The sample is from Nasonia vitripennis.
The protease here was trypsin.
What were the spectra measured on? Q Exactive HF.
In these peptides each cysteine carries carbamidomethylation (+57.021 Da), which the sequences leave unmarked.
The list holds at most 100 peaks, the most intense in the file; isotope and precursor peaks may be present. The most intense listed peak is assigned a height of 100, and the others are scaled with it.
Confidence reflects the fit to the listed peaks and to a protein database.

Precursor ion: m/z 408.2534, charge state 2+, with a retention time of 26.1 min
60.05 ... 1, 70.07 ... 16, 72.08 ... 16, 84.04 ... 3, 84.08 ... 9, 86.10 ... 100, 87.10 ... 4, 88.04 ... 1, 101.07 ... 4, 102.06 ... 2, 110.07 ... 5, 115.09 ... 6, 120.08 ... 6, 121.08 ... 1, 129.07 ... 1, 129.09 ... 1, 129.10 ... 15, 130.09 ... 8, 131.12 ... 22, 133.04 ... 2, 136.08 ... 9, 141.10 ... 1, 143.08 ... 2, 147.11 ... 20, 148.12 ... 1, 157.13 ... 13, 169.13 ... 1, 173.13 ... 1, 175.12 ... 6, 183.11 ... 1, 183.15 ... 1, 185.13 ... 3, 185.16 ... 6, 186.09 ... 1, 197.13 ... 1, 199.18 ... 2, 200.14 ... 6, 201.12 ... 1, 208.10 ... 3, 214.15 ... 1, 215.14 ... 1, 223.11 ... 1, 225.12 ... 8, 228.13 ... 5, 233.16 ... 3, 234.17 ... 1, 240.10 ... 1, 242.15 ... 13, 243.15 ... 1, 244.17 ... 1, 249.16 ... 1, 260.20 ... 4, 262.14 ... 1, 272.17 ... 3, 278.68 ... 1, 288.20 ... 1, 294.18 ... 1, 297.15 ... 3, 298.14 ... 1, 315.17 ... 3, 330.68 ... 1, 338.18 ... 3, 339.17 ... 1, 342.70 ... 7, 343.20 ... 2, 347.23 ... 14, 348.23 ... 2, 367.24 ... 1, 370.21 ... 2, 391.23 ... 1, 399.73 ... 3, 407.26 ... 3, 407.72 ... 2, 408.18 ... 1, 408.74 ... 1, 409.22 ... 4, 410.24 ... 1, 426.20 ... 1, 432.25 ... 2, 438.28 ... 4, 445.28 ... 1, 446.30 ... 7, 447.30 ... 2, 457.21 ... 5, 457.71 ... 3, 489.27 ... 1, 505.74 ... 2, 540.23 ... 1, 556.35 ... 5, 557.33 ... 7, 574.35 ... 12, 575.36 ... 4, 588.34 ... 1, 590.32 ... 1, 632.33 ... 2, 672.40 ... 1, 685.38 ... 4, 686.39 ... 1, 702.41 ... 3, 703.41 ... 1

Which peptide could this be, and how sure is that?
1) LQQVSIK: 0.99

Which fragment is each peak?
{"60.05": "immonium S", "72.08": "immonium V", "84.04": "immonium Q-NH3", "84.08": "immonium K-NH3", "86.10": "immonium L/I", "87.10": "immonium L/I+i", "101.07": "immonium Q", "129.10": "y1-H2O", "130.09": "y1-NH3", "147.11": "y1", "148.12": "y1+i", "173.13": "int. SI-CO", "183.11": "int. SI-H2O", "200.14": "int. QV-CO", "201.12": "int. SI", "214.15": "a2", "215.14": "y4-NH3^2", "225.12": "b2-NH3", "228.13": "int. QV", "242.15": "b2", "243.15": "b2+i", "260.20": "y2", "278.68": "y5-H2O^2", "297.15": "int. QVS-H2O", "315.17": "int. QVS", "342.70": "y6-H2O^2", "343.20": "y6-NH3^2", "347.23": "y3", "348.23": "y3+i", "370.21": "b3", "446.30": "y4", "447.30": "y4+i", "556.35": "y5-H2O", "557.33": "y5-NH3", "574.35": "y5", "575.36": "y5+i", "685.38": "y6-NH3", "686.39": "y6-NH3+i", "702.41": "y6", "703.41": "y6+i"}

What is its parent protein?
Phenoloxidase-activating factor 2 (100117080, A0A7M6UVZ4), residues 397 to 403.

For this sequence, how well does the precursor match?
The calculated m/z comes out at 408.2529, for an error of +1.2 ppm.

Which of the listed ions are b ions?
b2 and b3.

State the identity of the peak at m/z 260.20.
m/z 260.20 corresponds to y2, i.e. the last 2 residues (IK), charge 1+.